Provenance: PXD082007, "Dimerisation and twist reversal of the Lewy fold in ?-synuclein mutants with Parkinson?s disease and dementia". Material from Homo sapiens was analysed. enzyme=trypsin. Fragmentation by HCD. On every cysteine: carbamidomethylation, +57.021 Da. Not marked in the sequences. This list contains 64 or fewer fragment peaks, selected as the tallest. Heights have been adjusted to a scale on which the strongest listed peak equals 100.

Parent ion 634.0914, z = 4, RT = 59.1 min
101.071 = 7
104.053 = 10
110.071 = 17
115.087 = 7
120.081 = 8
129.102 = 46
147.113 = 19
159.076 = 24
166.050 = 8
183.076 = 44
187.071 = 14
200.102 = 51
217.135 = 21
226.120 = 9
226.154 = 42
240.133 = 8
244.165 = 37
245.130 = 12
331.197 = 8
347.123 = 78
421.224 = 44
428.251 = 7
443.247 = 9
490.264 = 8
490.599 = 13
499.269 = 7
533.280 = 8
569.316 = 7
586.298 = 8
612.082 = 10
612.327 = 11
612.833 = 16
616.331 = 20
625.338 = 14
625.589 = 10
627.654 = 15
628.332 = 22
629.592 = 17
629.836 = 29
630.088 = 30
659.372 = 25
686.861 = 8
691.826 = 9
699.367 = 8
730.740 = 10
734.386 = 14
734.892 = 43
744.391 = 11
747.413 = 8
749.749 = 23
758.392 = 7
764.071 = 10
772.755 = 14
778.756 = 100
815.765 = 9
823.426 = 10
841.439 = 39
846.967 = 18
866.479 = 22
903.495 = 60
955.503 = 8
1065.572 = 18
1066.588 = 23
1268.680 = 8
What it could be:
1. AQSGPVRSGPKPFSAPKPQTSPSPK (prob. 0.99)
Modifications: none
Molecular formula: C112H181N33O34
Theoretical neutral mass: 2532.3449 Da
Explained intensity: 65%
Cleavages seen: 14 of 24
Labelled peaks: 147.113 y1, 244.165 y2, 331.197 y3, 428.251 y4, 616.331 y6, 744.391 y7, 841.439 y8, 421.224 y8++, 1066.588 y10, 569.316 y11++, 612.833 y12++, 734.892 y14++, 490.264 y14+++, 730.740 y21+++, 749.749 y22+++, 778.756 y23+++, 200.102 b2, 1065.572 b11, 734.386 b15++, 846.967 b17++, 764.071 b23+++, 129.102 y1-H2O, 226.154 y2-H2O, 823.426 y8-H2O, 183.076 b2-NH3, 629.592 prec-H2O++++, 629.836 prec-NH3++++, 159.076 internal SA, 217.135 internal PF-CO, 226.120 internal PQ, 245.130 internal PF, 101.071 imm. Q, 120.081 imm. F, 490.599 y14+++ isotope, 630.088 prec-NH3++++ isotope